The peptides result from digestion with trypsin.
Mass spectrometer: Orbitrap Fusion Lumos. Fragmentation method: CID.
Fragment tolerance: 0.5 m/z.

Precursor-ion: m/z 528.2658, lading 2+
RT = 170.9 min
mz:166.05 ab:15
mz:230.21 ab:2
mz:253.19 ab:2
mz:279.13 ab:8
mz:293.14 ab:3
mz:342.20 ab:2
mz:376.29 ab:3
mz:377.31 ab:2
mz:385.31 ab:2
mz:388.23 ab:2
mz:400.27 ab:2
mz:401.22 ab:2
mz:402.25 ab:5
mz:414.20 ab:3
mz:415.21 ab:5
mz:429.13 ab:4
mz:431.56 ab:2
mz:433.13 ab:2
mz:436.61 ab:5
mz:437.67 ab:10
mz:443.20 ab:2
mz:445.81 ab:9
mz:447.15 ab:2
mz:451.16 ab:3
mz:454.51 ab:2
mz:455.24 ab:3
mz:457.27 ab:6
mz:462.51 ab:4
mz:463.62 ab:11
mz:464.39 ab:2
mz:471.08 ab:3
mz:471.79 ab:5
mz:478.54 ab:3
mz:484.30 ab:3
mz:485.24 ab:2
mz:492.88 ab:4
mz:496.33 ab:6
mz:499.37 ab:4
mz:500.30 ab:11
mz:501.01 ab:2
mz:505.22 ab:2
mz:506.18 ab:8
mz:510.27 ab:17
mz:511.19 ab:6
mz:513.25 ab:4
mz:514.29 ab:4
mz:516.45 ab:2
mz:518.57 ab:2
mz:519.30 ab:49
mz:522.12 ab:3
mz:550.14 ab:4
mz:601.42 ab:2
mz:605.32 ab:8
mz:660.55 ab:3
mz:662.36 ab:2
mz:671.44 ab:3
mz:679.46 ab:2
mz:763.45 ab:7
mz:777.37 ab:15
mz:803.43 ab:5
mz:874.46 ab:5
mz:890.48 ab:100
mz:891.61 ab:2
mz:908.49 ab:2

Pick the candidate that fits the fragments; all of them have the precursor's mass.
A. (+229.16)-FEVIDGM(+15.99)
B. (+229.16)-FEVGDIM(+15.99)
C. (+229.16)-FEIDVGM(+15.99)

Selected: B, (+229.16)-FEVGDIM(+15.99). Matched fragment ions of the b and y series: 8 for A, 11 for B and 7 for C.

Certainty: very strong, 99%
Matched peaks:
m/z 166.05: y1
m/z 279.13: y2
m/z 451.16: y4
m/z 550.14: y5
m/z 506.18: b2
m/z 605.32: b3
m/z 662.36: b4
m/z 777.37: b5
m/z 890.48: b6
m/z 433.13: y4-H2O
m/z 519.30: precursor-H2O²⁺
m/z 891.61: b6 iso1